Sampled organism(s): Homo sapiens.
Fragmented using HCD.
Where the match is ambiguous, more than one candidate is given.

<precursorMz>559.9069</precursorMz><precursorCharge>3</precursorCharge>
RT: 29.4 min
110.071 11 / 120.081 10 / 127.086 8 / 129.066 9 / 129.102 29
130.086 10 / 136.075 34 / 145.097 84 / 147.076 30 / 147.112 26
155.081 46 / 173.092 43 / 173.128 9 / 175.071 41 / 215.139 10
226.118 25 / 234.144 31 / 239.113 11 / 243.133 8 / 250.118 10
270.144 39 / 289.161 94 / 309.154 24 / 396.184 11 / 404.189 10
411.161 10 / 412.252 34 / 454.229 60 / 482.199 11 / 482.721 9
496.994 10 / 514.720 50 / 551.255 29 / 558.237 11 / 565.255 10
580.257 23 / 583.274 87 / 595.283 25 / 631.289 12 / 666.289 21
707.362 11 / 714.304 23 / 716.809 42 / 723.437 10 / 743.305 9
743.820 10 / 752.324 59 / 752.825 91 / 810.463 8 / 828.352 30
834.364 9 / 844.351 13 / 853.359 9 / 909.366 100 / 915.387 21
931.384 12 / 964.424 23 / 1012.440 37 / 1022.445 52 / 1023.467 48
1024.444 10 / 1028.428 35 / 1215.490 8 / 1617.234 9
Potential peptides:
* SSLGSMSPSNM[+15.9949]EGYSK: 0.65
* SSLGSM[+15.9949]SPSNMEGYSK: 0.35
Species: Homo sapiens
Ions assigned for the leading candidate: y1-H2O = 129.102, y1-NH3 = 130.086, immonium Y = 136.075, a2 = 147.076, y1 = 147.112, b2 = 175.071, y2 = 234.144, b3-H2O = 270.144, y4 = 454.229, y9-CH4SO++ = 482.721, y9++ = 514.720, y10++ = 558.237, y5-H2O = 565.255, y5 = 583.274, y14++ = 752.324, y14++ M+1 = 752.825, b9 = 834.364, y7 = 844.351, y8 = 931.384, y9 = 1028.428